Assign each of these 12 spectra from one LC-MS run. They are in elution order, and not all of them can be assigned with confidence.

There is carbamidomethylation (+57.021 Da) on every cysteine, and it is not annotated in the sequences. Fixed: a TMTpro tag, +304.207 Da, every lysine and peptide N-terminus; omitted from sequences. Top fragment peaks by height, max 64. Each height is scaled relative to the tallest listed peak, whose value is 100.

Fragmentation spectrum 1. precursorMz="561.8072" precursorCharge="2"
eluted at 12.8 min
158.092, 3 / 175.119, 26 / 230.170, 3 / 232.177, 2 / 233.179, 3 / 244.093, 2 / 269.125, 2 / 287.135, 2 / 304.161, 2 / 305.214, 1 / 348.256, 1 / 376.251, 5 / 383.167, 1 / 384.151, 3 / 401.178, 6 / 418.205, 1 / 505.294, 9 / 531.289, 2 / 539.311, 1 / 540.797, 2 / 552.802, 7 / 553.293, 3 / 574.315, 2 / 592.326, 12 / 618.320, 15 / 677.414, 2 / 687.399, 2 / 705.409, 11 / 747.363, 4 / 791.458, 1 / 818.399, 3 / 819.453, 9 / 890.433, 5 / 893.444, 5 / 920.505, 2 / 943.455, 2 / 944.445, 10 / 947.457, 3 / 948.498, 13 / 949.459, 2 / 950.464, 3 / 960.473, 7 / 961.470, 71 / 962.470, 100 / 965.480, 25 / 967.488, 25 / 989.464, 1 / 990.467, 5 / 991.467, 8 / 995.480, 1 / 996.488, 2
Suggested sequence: AESINER (confidence 99%)
Calculated mass: 1121.6001 Da | Mass error: -0.3 ppm | Protein's organism: Mus musculus | Residues whose order the peaks leave open: none
Ion assignments: 158.092 -> y1-NH3; 175.119 -> y1; 287.135 -> y2-NH3; 304.161 -> y2; 305.214 -> whole tag; 348.256 -> a1; 376.251 -> b1; 401.178 -> y3-NH3; 418.205 -> y3; 505.294 -> b2; 531.289 -> y4; 552.802 -> prec-H2O²⁺; 553.293 -> prec-NH3²⁺; 574.315 -> b3-H2O; 592.326 -> b3; 618.320 -> y5; 677.414 -> a4; 687.399 -> b4-H2O; 705.409 -> b4; 747.363 -> y6; 791.458 -> a5; 819.453 -> b5; 920.505 -> a6; 948.498 -> b6

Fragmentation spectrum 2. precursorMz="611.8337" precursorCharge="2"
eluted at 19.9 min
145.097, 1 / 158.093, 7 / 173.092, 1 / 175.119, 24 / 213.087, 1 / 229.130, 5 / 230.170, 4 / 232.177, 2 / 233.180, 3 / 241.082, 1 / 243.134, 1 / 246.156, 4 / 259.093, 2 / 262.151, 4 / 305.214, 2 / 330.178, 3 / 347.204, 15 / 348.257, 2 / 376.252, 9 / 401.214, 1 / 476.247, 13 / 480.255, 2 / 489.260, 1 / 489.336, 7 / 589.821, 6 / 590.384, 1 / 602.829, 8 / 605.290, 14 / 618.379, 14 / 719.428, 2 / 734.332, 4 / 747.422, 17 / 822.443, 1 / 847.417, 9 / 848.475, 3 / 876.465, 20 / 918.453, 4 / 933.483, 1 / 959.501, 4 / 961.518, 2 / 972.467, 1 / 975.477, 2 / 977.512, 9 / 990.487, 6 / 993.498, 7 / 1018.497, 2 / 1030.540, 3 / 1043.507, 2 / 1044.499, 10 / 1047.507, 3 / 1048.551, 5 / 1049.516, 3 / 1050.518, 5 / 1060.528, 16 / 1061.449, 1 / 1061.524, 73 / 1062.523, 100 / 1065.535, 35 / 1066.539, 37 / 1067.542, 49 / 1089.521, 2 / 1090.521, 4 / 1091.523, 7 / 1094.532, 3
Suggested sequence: ALEEETAR (confidence 99%)
Calculated mass: 1221.6526 Da | Mass error: +0.2 ppm | Protein's organism: Mus musculus | Residues whose order the peaks leave open: none
Ion assignments: 158.093 -> y1-NH3; 175.119 -> y1; 229.130 -> y2-NH3; 246.156 -> y2; 305.214 -> whole tag; 330.178 -> y3-NH3; 347.204 -> y3; 348.257 -> a1; 376.252 -> b1; 476.247 -> y4; 489.336 -> b2; 590.384 -> a3; 602.829 -> prec-H2O²⁺; 605.290 -> y5; 618.379 -> b3; 719.428 -> a4; 734.332 -> y6; 747.422 -> b4; 847.417 -> y7; 848.475 -> a5; 876.465 -> b5; 959.501 -> b6-H2O; 977.512 -> b6; 1030.540 -> b7-H2O; 1048.551 -> b7

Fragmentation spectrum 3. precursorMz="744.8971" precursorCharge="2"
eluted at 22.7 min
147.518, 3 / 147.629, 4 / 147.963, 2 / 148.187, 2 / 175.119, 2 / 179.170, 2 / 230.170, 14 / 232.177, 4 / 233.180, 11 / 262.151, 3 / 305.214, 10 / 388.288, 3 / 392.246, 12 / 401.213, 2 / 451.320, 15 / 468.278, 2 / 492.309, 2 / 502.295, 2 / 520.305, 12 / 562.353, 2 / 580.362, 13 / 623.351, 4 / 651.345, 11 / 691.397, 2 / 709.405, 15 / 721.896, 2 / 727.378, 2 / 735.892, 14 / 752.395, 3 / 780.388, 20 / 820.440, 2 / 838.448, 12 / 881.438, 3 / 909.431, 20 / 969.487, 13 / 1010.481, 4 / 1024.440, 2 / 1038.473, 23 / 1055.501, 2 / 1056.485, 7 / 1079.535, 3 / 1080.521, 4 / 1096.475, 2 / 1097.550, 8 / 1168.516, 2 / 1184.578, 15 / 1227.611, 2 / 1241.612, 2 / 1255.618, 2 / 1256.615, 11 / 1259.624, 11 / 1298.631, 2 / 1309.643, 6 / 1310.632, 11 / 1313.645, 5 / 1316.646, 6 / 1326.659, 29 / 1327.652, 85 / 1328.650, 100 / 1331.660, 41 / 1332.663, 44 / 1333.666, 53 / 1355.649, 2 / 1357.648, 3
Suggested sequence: SQMEEEK (confidence 99%)
Calculated mass: 1487.7787 Da | Mass error: +0.6 ppm | Residues whose order the peaks leave open: none
Ion assignments: 305.214 -> whole tag; 392.246 -> b1; 451.320 -> y1; 492.309 -> a2; 502.295 -> b2-H2O; 520.305 -> b2; 562.353 -> y2-H2O; 580.362 -> y2; 623.351 -> a3; 651.345 -> b3; 691.397 -> y3-H2O; 709.405 -> y3; 735.892 -> prec-H2O²⁺; 752.395 -> a4; 780.388 -> b4; 820.440 -> y4-H2O; 838.448 -> y4; 881.438 -> a5; 909.431 -> b5; 969.487 -> y5; 1010.481 -> a6; 1038.473 -> b6; 1079.535 -> y6-H2O; 1080.521 -> y6-NH3; 1097.550 -> y6

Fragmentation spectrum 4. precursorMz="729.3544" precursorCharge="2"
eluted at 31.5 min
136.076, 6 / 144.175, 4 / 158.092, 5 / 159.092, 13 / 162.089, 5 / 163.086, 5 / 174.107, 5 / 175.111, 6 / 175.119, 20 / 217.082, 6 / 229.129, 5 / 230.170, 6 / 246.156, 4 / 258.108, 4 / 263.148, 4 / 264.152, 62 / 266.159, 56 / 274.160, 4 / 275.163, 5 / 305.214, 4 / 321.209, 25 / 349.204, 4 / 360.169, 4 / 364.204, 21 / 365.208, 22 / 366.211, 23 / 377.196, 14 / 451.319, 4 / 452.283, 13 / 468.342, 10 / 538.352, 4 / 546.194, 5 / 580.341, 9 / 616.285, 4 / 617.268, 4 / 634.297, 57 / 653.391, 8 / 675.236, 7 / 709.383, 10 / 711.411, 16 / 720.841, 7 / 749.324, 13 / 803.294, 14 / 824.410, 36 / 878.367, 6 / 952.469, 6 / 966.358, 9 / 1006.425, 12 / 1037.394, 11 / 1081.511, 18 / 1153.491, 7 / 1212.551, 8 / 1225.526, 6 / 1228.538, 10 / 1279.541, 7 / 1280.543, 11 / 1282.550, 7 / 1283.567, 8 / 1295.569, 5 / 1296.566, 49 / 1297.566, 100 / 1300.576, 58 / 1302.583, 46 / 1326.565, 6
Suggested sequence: FQEDQEMAR (confidence 99%)
Calculated mass: 1456.6941 Da | Mass error: +0.1 ppm | Protein's organism: Mus musculus | Residues whose order the peaks leave open: none
Ion assignments: 158.092 -> y1-NH3; 175.119 -> y1; 229.129 -> y2-NH3; 246.156 -> y2; 305.214 -> whole tag; 360.169 -> y3-NH3; 377.196 -> y3; 452.283 -> b1; 580.341 -> b2; 616.285 -> y5-H2O; 617.268 -> y5-NH3; 634.297 -> y5; 709.383 -> b3; 720.841 -> prec-NH3²⁺; 749.324 -> y6; 824.410 -> b4; 878.367 -> y7; 952.469 -> b5; 1006.425 -> y8; 1081.511 -> b6; 1212.551 -> b7

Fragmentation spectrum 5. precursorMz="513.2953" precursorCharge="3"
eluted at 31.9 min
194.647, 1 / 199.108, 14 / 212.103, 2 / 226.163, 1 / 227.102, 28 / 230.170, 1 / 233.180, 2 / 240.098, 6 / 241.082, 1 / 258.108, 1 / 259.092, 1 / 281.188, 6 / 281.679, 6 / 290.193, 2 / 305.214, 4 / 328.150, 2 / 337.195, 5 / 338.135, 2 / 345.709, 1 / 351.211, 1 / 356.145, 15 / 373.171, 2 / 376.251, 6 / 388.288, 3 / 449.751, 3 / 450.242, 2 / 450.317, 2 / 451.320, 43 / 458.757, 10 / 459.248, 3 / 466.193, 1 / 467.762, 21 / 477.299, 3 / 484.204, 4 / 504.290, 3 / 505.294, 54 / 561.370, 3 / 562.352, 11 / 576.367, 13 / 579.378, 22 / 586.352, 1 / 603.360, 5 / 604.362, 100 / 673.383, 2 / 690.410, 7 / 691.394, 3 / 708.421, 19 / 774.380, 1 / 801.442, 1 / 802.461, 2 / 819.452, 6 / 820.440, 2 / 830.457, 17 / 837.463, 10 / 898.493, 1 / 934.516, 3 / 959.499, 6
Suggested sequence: AEVPEEQK (confidence 99%)
Calculated mass: 1536.8645 Da | Mass error: -0.3 ppm | Protein's organism: Mus musculus | Residues whose order the peaks leave open: none
Ion assignments: 199.108 -> int PE-CO; 226.163 -> y1²⁺; 227.102 -> int PE; 240.098 -> int EQ-H2O; 241.082 -> int EE-H2O; 258.108 -> int EQ; 259.092 -> int EE; 281.679 -> y2-NH3²⁺; 290.193 -> y2²⁺; 305.214 -> whole tag; 338.135 -> int PEE-H2O; 345.709 -> y3-H2O²⁺; 356.145 -> int PEE; 376.251 -> b1; 451.320 -> y1; 458.757 -> y5-H2O²⁺; 459.248 -> y5-NH3²⁺; 467.762 -> y5²⁺; 477.299 -> a2; 484.204 -> int PEEQ; 505.294 -> b2; 561.370 -> y2-H2O; 562.352 -> y2-NH3; 576.367 -> a3; 579.378 -> y2; 586.352 -> b3-H2O; 604.362 -> b3; 690.410 -> y3-H2O; 691.394 -> y3-NH3; 708.421 -> y3; 802.461 -> a5; 819.452 -> y4-H2O; 820.440 -> y4-NH3; 830.457 -> b5; 837.463 -> y4; 934.516 -> y5; 959.499 -> b6

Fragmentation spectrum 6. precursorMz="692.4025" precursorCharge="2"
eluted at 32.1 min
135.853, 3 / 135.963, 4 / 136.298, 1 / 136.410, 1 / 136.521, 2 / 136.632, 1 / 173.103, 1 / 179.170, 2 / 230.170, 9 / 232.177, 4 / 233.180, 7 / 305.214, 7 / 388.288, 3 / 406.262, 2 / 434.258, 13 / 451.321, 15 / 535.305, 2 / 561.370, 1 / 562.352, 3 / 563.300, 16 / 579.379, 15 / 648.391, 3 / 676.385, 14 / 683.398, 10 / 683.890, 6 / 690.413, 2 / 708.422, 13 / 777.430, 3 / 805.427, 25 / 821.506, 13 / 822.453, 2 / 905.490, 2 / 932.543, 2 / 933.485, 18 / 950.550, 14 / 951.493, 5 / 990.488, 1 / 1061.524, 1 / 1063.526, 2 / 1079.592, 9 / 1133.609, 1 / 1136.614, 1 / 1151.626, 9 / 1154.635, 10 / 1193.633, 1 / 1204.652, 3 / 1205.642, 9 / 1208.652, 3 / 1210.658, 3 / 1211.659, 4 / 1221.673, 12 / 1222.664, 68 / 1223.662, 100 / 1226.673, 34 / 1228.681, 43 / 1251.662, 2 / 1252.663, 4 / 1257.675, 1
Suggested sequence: EELAGEK (confidence 80%)
Ion assignments: 305.214 -> whole tag; 406.262 -> a1; 434.258 -> b1; 451.321 -> y1; 535.305 -> a2; 562.352 -> y2-H2O; 563.300 -> b2; 648.391 -> a3; 676.385 -> b3; 683.398 -> prec-H2O²⁺; 683.890 -> prec-NH3²⁺; 690.413 -> y4-H2O; 708.422 -> y4; 821.506 -> y5; 905.490 -> a6; 932.543 -> y6-H2O; 933.485 -> b6; 950.550 -> y6

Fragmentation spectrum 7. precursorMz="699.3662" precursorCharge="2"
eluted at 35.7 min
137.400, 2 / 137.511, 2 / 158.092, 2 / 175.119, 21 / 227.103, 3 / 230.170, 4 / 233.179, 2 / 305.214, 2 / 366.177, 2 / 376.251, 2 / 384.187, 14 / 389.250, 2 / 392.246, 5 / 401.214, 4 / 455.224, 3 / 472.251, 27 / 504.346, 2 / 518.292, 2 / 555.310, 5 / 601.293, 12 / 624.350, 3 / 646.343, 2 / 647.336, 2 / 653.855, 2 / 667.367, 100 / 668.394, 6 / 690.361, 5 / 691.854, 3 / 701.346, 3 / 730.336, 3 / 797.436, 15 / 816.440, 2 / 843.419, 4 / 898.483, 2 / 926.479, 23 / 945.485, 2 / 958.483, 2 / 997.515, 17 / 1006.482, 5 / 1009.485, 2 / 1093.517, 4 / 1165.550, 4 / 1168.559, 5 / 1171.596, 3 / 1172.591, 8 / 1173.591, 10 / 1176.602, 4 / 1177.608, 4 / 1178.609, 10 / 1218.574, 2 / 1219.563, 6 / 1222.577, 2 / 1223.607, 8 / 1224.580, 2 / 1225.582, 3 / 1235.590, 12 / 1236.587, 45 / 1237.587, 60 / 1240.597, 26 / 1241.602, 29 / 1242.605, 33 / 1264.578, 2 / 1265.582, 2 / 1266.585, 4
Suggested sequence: SYLEEAPER (confidence 90%)
Calculated mass: 1396.7159 Da | Mass error: +1.4 ppm | Residues whose order the peaks leave open: P7-E8
Ion assignments: 158.092 -> y1-NH3; 175.119 -> y1; 305.214 -> whole tag; 384.187 -> y3-NH3; 392.246 -> b1; 401.214 -> y3; 455.224 -> y4-NH3; 472.251 -> y4; 555.310 -> b2; 601.293 -> y5; 668.394 -> b3; 690.361 -> prec-H2O²⁺; 730.336 -> y6; 797.436 -> b4; 843.419 -> y7; 898.483 -> a5; 926.479 -> b5; 997.515 -> b6; 1006.482 -> y8; 1223.607 -> b8

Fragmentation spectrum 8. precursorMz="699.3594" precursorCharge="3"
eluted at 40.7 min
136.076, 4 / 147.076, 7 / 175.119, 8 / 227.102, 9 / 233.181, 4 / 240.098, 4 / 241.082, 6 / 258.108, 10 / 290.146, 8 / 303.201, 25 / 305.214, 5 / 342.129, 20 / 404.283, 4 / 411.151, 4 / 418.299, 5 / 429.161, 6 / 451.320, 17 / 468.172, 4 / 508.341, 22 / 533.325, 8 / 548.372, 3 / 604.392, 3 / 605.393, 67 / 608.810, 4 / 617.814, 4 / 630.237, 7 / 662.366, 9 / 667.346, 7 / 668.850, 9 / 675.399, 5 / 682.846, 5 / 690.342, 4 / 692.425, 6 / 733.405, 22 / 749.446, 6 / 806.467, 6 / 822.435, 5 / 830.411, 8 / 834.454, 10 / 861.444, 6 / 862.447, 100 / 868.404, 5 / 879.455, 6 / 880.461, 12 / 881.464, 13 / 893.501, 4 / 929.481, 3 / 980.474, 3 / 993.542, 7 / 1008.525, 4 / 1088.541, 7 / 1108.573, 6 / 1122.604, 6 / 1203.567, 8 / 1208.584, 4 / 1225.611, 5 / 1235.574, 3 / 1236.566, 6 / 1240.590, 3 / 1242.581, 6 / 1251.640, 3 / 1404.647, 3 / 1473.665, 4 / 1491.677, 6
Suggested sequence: LDEAEPEDSGGSPGK (confidence 99%)
Calculated mass: 2095.0566 Da | Mass error: -0.1 ppm | Protein's organism: Mus musculus | Residues whose order the peaks leave open: P6-E7
Ion assignments: 227.102 -> int EP; 303.201 -> y3²⁺; 305.214 -> whole tag; 342.129 -> int PED; 418.299 -> b1; 429.161 -> int PEDS; 451.320 -> y1; 508.341 -> y2; 533.325 -> b2; 605.393 -> y3; 608.810 -> y10-H2O²⁺; 617.814 -> y10²⁺; 662.366 -> b3; 675.399 -> y4-NH3; 692.425 -> y4; 733.405 -> b4; 749.446 -> y5; 806.467 -> y6; 834.454 -> a5; 862.447 -> b5; 893.501 -> y7; 1008.525 -> y8; 1088.541 -> b7; 1203.567 -> b8; 1404.647 -> b11; 1473.665 -> b12-H2O; 1491.677 -> b12

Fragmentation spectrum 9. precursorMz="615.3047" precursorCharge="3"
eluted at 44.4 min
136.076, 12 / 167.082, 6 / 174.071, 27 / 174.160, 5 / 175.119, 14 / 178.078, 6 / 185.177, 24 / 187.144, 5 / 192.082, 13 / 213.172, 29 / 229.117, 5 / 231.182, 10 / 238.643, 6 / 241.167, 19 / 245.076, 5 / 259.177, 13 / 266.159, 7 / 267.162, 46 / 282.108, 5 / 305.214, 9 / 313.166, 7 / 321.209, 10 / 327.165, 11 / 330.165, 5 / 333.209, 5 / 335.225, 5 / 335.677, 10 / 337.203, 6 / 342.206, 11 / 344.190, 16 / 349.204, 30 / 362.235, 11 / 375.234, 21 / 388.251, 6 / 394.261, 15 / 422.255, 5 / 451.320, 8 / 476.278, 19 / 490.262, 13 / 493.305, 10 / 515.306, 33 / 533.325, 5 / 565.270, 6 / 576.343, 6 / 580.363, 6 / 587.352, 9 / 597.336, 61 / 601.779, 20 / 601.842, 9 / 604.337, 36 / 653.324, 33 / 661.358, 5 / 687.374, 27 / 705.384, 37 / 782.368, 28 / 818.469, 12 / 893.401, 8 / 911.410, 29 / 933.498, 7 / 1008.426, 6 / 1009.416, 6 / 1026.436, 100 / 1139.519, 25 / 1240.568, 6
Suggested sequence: GNQTIDEEYDSIR (confidence 99%)
Calculated mass: 1842.8920 Da | Mass error: +0.1 ppm | Protein's organism: Mus musculus | Residues whose order the peaks leave open: S11-I12
Ion assignments: 136.076 -> imm(Y); 175.119 -> y1; 229.117 -> int ID; 245.076 -> int DE; 305.214 -> whole tag; 327.165 -> y5²⁺; 330.165 -> int TID; 362.235 -> b1; 375.234 -> y3; 476.278 -> b2; 490.262 -> y4; 576.343 -> a3; 604.337 -> b3; 653.324 -> y5; 687.374 -> b4-H2O; 705.384 -> b4; 782.368 -> y6; 818.469 -> b5; 893.401 -> y7-H2O; 911.410 -> y7; 933.498 -> b6; 1008.426 -> y8-H2O; 1009.416 -> y8-NH3; 1026.436 -> y8; 1139.519 -> y9; 1240.568 -> y10

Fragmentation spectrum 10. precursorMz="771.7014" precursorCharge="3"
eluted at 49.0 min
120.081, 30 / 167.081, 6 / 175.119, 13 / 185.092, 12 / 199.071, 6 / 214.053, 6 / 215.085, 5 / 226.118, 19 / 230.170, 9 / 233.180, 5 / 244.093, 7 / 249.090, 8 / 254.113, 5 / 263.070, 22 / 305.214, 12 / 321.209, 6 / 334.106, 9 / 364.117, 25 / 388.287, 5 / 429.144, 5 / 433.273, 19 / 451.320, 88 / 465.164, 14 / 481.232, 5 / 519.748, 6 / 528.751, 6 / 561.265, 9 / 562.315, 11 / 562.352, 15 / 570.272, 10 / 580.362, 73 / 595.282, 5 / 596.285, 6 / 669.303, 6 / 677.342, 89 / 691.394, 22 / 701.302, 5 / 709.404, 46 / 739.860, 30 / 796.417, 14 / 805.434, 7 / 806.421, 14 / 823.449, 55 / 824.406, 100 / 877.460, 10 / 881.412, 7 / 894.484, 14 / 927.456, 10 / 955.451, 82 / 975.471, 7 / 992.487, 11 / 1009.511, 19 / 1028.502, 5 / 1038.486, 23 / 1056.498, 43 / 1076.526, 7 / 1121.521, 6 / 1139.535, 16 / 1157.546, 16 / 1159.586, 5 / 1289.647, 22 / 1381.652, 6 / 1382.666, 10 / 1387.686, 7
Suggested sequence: QEDFMTTM[Oxidation]DANEEK (confidence 99%)
Calculated mass: 2312.0798 Da | Mass error: +1.1 ppm | Protein's organism: Mus musculus | Residues whose order the peaks leave open: none
Ion assignments: 120.081 -> imm(F); 244.093 -> int NE; 249.090 -> int TM[Oxidation]; 263.070 -> int M[Oxidation]D; 305.214 -> whole tag; 334.106 -> int M[Oxidation]DA; 364.117 -> int TM[Oxidation]D; 433.273 -> b1; 451.320 -> y1; 465.164 -> int TTM[Oxidation]D; 562.315 -> b2; 562.352 -> y2-H2O; 580.362 -> y2; 677.342 -> b3; 691.394 -> y3-H2O; 709.404 -> y3; 796.417 -> a4; 805.434 -> y4-H2O; 806.421 -> y4-NH3; 823.449 -> y4; 824.406 -> b4; 877.460 -> y5-NH3; 894.484 -> y5; 927.456 -> a5; 955.451 -> b5; 992.487 -> y6-NH3; 1009.511 -> y6; 1028.502 -> a6; 1038.486 -> b6-H2O; 1056.498 -> b6; 1139.535 -> b7-H2O; 1157.546 -> b7

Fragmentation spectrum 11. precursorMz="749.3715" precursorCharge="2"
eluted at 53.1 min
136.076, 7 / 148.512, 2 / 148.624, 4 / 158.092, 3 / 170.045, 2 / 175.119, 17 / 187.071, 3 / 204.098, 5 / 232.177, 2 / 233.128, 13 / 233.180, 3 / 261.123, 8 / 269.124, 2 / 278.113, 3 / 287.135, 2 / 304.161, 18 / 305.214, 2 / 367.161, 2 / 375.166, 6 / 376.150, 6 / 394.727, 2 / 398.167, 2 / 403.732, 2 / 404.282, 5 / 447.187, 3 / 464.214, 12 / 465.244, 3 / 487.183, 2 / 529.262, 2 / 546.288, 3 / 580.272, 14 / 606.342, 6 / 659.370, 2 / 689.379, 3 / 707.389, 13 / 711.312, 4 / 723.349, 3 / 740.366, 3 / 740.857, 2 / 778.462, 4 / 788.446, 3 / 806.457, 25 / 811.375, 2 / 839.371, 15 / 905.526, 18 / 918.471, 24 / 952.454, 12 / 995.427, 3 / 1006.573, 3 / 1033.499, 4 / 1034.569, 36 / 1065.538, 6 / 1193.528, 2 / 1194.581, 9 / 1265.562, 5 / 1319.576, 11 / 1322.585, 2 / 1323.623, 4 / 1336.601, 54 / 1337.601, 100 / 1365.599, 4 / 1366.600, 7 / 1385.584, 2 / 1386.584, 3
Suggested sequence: CDMQILEER (confidence 99%)
Calculated mass: 1496.7288 Da | Mass error: -0.2 ppm | Protein's organism: Mus musculus | Residues whose order the peaks leave open: none
Ion assignments: 158.092 -> y1-NH3; 175.119 -> y1; 287.135 -> y2-NH3; 304.161 -> y2; 305.214 -> whole tag; 465.244 -> b1; 529.262 -> y4-NH3; 546.288 -> y4; 580.272 -> b2; 659.370 -> y5; 711.312 -> b3; 740.366 -> prec-H2O²⁺; 740.857 -> prec-NH3²⁺; 811.375 -> a4; 839.371 -> b4; 918.471 -> y7; 952.454 -> b5; 1033.499 -> y8; 1065.538 -> b6; 1194.581 -> b7; 1323.623 -> b8

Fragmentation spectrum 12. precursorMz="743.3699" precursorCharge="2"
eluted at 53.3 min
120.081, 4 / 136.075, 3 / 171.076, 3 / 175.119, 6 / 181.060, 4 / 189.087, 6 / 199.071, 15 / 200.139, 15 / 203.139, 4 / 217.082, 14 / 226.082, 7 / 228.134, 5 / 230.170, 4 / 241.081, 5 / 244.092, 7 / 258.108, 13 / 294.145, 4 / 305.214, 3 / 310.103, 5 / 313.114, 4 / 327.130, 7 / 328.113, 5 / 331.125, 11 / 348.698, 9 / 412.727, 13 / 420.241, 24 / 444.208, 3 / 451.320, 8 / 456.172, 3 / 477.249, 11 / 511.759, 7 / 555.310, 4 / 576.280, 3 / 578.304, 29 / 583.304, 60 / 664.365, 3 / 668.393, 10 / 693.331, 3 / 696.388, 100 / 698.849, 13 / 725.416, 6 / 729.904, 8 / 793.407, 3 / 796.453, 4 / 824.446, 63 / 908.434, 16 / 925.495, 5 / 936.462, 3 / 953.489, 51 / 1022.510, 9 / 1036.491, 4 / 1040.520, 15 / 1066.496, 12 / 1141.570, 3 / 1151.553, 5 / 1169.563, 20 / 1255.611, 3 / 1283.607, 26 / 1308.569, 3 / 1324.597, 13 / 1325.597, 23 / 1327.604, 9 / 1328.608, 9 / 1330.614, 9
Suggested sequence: DMIEDAGFQR (confidence 90%)
Calculated mass: 1484.7254 Da | Mass error: -0.1 ppm | Protein's organism: Mus musculus | Residues whose order the peaks leave open: M2-I3, A6-G7, F8-Q9
Ion assignments: 120.081 -> imm(F); 175.119 -> y1; 305.214 -> whole tag; 420.241 -> b1; 578.304 -> y5; 664.365 -> b3; 693.331 -> y6; 793.407 -> b4; 908.434 -> b5; 1036.491 -> b7; 1066.496 -> y9

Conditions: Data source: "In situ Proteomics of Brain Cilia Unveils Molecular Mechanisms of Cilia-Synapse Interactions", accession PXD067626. The specimen is from Mus musculus. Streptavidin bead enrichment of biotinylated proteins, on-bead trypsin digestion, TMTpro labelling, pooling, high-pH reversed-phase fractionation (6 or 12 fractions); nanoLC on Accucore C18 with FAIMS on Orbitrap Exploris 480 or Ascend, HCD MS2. Recorded for this sample: extract: streptavidin-enriched biotinylated proteins; fraction: fraction 1. Cleavage enzyme: trypsin. The data were collected using HCD fragmentation.